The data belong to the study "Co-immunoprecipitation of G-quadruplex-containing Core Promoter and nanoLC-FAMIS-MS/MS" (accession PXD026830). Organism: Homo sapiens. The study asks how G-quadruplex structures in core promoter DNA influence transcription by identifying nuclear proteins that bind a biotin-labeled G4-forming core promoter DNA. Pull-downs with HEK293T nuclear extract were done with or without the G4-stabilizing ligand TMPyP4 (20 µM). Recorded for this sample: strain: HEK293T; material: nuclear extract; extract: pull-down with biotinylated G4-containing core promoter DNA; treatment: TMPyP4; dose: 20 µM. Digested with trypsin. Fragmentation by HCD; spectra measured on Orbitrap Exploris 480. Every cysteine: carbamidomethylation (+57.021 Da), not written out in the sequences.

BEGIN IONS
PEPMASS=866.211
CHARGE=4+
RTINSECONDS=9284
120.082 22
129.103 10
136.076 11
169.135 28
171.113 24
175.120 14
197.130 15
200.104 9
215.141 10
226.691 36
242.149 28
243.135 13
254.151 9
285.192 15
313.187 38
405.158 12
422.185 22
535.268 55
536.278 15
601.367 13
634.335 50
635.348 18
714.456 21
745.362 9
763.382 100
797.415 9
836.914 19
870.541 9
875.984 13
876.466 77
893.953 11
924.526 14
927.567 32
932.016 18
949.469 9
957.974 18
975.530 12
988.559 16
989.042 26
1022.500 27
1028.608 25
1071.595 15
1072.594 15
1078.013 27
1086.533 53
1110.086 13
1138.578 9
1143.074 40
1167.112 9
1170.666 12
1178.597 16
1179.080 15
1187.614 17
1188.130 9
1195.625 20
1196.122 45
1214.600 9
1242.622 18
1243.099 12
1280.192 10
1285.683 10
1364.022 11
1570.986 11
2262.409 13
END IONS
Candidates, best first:
* KNVQNINLFVVDEVHLIGGENGPVLEVICSR (99%)
Chemical formula: C152H249N43O47S | Theoretical neutral mass: 3460.8137 Da | Explained intensity: 50% | Protein match: U5 small nuclear ribonucleoprotein 200 kDa helicase (SNRNP200, O75643) | Residues: 1443-1473 | Species: Homo sapiens | Neutral mass: 3460.815 Da | Residues whose order the peaks leave open: K1-L8, V11-L16, G18-E20, C29-S30
Ions assigned: 175.120 [y1], 422.185 [y3], 535.268 [y4], 634.335 [y5], 763.382 [y6], 876.466 [y7], 975.530 [y8], 1072.594 [y9], 1196.122 [y22(2+)], 924.526 [b8], 1071.595 [b9], 1170.666 [b10], 932.016 [b16(2+)], 988.559 [b17(2+)], 1110.086 [b20(2+)], 1167.112 [b21(2+)], 1195.625 [b22(2+)], 797.415 [b22(3+)], 405.158 [y3-17], 745.362 [y6-18], 1187.614 [y22-17(2+)], 169.135 [internal PV-28], 171.113 [internal IG], 197.130 [internal PV], 215.141 [internal LE-28], 243.135 [internal LE], 254.151 [internal GPV], 120.082 [F immonium]